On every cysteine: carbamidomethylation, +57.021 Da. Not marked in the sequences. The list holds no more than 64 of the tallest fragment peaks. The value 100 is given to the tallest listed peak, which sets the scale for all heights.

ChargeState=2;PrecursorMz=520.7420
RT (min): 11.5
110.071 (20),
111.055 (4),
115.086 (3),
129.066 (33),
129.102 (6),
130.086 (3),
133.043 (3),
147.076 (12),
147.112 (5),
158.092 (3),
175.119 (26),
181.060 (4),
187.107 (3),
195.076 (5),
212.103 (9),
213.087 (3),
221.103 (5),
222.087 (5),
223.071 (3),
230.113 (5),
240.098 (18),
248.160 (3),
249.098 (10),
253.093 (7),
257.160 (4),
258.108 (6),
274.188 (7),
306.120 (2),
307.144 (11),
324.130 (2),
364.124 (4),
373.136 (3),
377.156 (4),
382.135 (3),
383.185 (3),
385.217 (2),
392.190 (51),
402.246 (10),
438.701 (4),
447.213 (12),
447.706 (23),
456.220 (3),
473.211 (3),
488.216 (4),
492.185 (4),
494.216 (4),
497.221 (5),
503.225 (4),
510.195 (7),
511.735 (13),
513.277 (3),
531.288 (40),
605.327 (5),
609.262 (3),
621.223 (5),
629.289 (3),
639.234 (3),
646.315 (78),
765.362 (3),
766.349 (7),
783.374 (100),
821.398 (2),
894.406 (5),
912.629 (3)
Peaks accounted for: Imm-H = 110.071, y1-NH3 = 158.092, y1 = 175.119, a2 = 230.113, b2-H2O = 240.098, internal HD = 253.093, y2-NH3 = 257.160, b2 = 258.108, y2 = 274.188, internal HDE-H2O = 364.124, internal DEQ = 373.136, b3-H2O = 377.156, internal HDE = 382.135, y6-H2O²⁺ = 383.185, y3-NH3 = 385.217, y6²⁺ = 392.190, y3 = 402.246, y7-H2O²⁺ = 447.213, y7-NH3²⁺ = 447.706, y7²⁺ = 456.220, b4-H2O = 492.185, b4 = 510.195, prec-H2O²⁺ = 511.735, y4-H2O = 513.277, y4 = 531.288, b5-H2O = 621.223, y5-NH3 = 629.289, b5 = 639.234, y5 = 646.315, y6-H2O = 765.362, y6-NH3 = 766.349, y6 = 783.374, y7-NH3 = 894.406
Plausible peptides:
* (ac)-SQHDEQVR, 99%
Elemental formula: C41H65N15O17 | Monoisotopic mass: 1039.4683 Da | Cleavages seen: 7 of 7 | From protein: Lamin-B2 (LMNB2, Q03252) | Organism: Homo sapiens | Residues whose order the peaks leave open: none

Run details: Source species: Homo sapiens. Sample conditions: clinical group: histologically normal; time: adult; material: testis; extract: SDS-PAGE gel protein fractionation; method: gel fractionation, LTQ Orbitrap Elite; fraction: 11. Protease used: trypsin. Method used for fragmentation: HCD.